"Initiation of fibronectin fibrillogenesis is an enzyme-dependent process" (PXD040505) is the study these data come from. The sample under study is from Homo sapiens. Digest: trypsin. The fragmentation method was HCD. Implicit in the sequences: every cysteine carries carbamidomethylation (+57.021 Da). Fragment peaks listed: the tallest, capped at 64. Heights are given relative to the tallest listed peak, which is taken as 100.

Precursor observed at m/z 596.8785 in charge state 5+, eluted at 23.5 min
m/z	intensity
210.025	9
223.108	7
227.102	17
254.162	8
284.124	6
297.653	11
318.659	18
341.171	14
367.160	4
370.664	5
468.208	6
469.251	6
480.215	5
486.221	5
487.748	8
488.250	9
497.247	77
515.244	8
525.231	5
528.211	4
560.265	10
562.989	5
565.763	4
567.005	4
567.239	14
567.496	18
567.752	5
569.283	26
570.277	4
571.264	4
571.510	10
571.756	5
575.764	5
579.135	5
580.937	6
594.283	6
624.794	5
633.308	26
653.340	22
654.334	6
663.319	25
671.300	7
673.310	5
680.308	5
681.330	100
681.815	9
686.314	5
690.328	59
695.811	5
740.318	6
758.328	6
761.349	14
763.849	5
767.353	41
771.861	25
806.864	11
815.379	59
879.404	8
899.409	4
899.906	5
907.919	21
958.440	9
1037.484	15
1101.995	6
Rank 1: RPGGEPSPEGTTGQSYNQYSQRYHQR, 0.99
Mods: none; Molecular formula: C125H186N42O44; Calculated monoisotopic mass: 2979.3608 Da; Precursor error: -1.6 ppm; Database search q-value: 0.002; From protein: Fibronectin (FN1, P02751); Order taken from the database: R1-P2, G3-E5, G10-T11, S20-R26
Interpreted peaks:
* 487.748 = y7^2+
* 569.283 = y8^2+
* 633.308 = y9^2+
* 690.328 = y10^2+
* 771.861 = y11^2+
* 815.379 = y12^2+
* 879.404 = y13^2+
* 907.919 = y14^2+
* 958.440 = y15^2+
* 1037.484 = y17^2+
* 1101.995 = y18^2+
* 767.353 = y19^3+
* 254.162 = b2
* 497.247 = b5
* 297.653 = b6^2+
* 681.330 = b7
* 341.171 = b7^2+
* 624.794 = y9-NH3^2+
* 681.815 = y10-NH3^2+
* 806.864 = y12-NH3^2+
* 899.409 = y14-NH3^2+
* 480.215 = b5-NH3
* 663.319 = b7-H2O
* 761.349 = b8-NH3
* 469.251 = a5
* 227.102 = EP internal
* 284.124 = GEP internal
* 468.208 = PSPEG internal
* 486.221 = PEGTT internal
* 525.231 = PGGEPS internal
* 488.250 = y7^2+ isotope
* 899.906 = y14-NH3^2+ isotope